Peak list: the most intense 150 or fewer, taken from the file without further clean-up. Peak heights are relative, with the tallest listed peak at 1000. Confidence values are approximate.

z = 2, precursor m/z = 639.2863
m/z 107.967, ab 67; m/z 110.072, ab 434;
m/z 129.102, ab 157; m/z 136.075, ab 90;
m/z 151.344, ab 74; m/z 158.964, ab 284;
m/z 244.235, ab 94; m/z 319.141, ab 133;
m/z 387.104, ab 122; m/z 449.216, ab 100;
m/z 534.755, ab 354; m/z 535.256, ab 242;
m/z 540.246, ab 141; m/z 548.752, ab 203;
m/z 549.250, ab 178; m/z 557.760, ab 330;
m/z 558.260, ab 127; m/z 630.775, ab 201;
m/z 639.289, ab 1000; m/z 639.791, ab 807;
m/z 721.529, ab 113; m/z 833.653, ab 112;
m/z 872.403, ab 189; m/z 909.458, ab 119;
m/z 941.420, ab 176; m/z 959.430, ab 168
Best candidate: YERTHGQSHY
Conf.: firm
Modifications: none
Protein: Protamine-2 (PRM2, P04554)
Protein's organism: Homo sapiens
Observed mass: 1276.558 Da
Peptide ends: one end was not made by the enzyme
Residues whose order the peaks leave open: E2-R3, T4-Q7
Fragment ions:
639.289,precursor++
639.791,precursor++ M+1
110.072,imm(H)
557.760,y9++
548.752,b9++
630.775,precursor-NH3++
872.403,b7
549.250,b9++ M+1
941.420,b8-H2O
959.430,b8
319.141,y2
558.260,y9++ M+1
449.216,b3
136.075,imm(Y)

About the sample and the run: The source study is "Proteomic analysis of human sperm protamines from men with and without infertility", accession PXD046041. Organism(s): Homo sapiens. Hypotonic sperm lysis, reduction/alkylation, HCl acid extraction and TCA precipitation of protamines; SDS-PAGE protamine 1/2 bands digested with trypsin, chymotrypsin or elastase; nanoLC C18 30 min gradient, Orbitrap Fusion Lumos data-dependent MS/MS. Protein digestion was performed with chymotrypsin. Note that the instrument was Orbitrap Fusion Lumos.